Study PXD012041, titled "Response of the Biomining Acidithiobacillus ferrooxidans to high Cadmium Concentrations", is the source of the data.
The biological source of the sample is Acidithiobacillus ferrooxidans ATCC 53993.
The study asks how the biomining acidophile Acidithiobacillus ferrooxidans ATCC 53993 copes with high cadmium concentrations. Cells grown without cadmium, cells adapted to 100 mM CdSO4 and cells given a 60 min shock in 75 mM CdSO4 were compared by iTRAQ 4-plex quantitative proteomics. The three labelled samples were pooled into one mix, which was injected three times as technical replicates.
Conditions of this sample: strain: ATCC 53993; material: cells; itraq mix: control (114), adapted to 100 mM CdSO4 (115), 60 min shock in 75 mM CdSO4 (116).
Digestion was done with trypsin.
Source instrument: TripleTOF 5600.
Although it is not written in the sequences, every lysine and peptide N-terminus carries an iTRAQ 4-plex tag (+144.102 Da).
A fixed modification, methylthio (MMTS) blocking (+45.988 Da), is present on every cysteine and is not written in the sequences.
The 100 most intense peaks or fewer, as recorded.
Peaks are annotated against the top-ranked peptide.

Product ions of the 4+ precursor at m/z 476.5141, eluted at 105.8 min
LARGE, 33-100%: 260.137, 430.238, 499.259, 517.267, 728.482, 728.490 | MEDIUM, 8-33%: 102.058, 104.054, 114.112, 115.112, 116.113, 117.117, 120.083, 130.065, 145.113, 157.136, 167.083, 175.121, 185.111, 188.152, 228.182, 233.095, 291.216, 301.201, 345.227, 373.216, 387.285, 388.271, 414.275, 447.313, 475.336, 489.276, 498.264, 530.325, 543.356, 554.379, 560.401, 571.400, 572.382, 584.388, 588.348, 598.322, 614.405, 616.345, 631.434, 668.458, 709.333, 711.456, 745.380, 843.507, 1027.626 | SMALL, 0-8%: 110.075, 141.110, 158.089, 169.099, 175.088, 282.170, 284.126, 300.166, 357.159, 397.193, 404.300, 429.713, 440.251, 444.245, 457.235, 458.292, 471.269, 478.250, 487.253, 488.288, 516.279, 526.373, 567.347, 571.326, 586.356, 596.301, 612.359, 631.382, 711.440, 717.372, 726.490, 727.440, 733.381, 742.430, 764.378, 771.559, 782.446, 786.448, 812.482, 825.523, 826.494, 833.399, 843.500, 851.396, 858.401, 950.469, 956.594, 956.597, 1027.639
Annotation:
- 175.121: y1 +R
- 447.313: y2 +K
- 560.401: y3 +I
- 631.434: y4 +A
- 728.490: y5 +P
- 843.507: y6 +D
- 956.597: y7 +L
- 1027.639: y8 +A
- 260.137: b1 +D
- 373.216: b2 +L
- 430.238: b3 +G
- 517.267: b4 +S
- 616.345: b5 +V
- 745.380: b6 +E
- 158.089: y1-17
- 614.405: y4-17
- 711.456: y5-17
- 826.494: y6-17
- 571.326: y9-17^2
- 499.259: b4-18
- 598.322: b5-18
- 858.401: b7-18
- 345.227: a2
- 489.276: a4
- 588.348: a5
- 554.379: internal-PAIK
- 104.054: M immonium
- 114.112: reporter ion
- 115.112: reporter ion
- 116.113: reporter ion
- 117.117: reporter ion
Candidate: DLGSVEMALDPAIKR - 99%
Chemical formula: C77[13C]6H143N21[15N]2O25S
Error: -11.3 ppm
Measured neutral mass: 1902.027 Da